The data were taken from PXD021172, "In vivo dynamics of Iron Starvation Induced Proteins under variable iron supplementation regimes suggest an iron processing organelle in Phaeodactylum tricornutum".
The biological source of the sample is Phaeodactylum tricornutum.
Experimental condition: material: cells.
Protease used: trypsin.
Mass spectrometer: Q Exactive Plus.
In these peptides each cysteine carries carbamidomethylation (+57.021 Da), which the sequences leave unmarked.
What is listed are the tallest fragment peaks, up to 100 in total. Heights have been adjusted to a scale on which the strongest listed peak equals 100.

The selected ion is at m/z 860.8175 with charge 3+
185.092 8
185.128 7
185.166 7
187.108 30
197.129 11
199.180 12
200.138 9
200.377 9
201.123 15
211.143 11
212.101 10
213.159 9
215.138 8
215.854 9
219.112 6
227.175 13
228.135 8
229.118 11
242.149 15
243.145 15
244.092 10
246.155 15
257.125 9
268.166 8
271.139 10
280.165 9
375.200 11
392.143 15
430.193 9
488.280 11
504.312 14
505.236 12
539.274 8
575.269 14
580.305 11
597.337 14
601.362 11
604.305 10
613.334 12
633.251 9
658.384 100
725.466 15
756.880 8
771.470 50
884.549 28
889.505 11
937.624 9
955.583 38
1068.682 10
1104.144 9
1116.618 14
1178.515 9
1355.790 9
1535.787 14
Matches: {"QLQQVLATASNATDALALLGLLEAR": 0.99}
Mods: none; Elemental formula: C112H194N32O37; Calculated mass: 2579.4283 Da; Mass error: +0.9 ppm; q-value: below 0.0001; Stretches of unproven order: Q1-L2, Q3-V5, L6-A12, T13-A15, A24-R25
Annotation:
- 246.155: y(2)
- 375.200: y(3)
- 488.280: y(4)
- 601.362: y(5)
- 658.384: y(6)
- 771.470: y(7)
- 884.549: y(8)
- 955.583: y(9)
- 1068.682: y(10)
- 1355.790: y(13)
- 242.149: b(2)
- 597.337: b(5)
- 580.305: b(5)-NH3
- 185.128: int LA
- 185.166: int VL-CO
- 199.180: int LL-CO
- 200.138: int QV-CO
- 213.159: int VL
- 227.175: int LL
- 228.135: int QV
- 257.125: int QQ